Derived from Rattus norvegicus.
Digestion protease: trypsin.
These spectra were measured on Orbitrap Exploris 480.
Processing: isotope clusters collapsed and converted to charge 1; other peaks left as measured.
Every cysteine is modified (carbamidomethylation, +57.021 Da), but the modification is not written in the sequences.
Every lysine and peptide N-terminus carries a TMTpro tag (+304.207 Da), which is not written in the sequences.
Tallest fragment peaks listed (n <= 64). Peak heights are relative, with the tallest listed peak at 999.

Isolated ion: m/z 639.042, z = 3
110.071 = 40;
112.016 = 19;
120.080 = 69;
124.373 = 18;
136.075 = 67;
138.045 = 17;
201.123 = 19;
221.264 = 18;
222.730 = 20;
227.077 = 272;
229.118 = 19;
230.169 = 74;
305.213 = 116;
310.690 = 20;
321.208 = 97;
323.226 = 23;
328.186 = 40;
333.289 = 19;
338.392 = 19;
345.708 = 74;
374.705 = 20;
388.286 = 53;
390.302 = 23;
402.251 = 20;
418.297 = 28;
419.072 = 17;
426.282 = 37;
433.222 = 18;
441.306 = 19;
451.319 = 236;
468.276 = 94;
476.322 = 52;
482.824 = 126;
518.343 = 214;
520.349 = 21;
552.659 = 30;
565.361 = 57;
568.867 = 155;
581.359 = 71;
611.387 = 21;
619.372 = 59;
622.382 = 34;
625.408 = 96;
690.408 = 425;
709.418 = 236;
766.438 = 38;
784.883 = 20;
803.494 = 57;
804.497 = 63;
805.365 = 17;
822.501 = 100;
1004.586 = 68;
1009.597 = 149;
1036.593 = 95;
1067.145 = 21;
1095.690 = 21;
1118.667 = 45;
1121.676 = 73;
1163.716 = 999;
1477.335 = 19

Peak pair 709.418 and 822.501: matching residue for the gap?
The gap is 113.083, which matches leucine or isoleucine (L/I), residue mass 113.084.

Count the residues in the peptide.
Number of residues: 11.

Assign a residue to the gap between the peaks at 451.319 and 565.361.
Difference 114.042, in line with asparagine (N) (residue mass 114.043).

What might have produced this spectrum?
- YLQLVDLSNNK 0.99

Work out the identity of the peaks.
| m/z | ion |
|---|---|
| 451.319 | y1 |
| 565.361 | y2 |
| 766.438 | y4 |
| 468.276 | b1 |
| 581.359 | b2 |
| 709.418 | b3 |
| 822.501 | b4 |
| 1036.593 | b6 |
| 804.497 | b4-H2O |
| 328.186 | internal LVD |
| 136.075 | immonium Y |
| 305.213 | tag ion |